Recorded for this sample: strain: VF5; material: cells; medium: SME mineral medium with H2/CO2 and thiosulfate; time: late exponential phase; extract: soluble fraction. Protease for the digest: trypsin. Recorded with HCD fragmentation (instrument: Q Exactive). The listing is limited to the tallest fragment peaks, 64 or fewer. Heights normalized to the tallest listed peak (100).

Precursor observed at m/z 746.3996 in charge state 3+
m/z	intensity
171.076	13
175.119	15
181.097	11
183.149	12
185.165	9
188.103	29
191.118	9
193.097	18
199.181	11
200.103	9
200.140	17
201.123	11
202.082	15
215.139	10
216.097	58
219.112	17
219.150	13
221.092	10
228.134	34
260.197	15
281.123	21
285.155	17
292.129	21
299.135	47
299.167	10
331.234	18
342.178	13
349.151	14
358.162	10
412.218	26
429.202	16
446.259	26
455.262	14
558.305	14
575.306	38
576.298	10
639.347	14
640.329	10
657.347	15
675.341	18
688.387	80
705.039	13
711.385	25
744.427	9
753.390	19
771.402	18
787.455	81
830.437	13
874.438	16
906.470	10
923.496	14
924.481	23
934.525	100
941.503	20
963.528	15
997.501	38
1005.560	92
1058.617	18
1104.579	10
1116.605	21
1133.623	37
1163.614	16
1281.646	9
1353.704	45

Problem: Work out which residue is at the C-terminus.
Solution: The residue is lysine (K).

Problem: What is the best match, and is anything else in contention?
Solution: NTTIGGINLGYQAFVLEDAIK
P(correct): 0.99

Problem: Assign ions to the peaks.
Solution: a(2) at 188.103, int. AF-CO at 191.118, int. GY-CO at 193.097, int. QA at 200.103, int. IN-CO at 200.140, int. TI at 215.139, b(2) at 216.097, int. AF at 219.112, int. GY at 221.092, int. IN at 228.134, y(2) at 260.197, int. GIN at 285.155, int. YQ at 292.129, b(3)-H2O at 299.135, y(3) at 331.234, int. GGIN at 342.178, int. GYQ at 349.151, int. LED at 358.162, b(4)-H2O at 412.218, y(4) at 446.259, y(10)-H2O^2 at 558.305, y(5) at 575.306, b(7)-H2O at 639.347, b(7)-NH3 at 640.329, y(6) at 688.387, b(8)-H2O at 753.390, b(8) at 771.402, y(7) at 787.455, b(10)-H2O at 923.496, b(10)-NH3 at 924.481, y(8) at 934.525, b(10) at 941.503, y(9) at 1005.560, b(11) at 1104.579, y(10)-NH3 at 1116.605, y(10) at 1133.623, y(12) at 1353.704

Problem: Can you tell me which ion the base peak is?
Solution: What appears at m/z 934.525 is y(8), namely the last 8 residues (FVLEDAIK), charge 1+.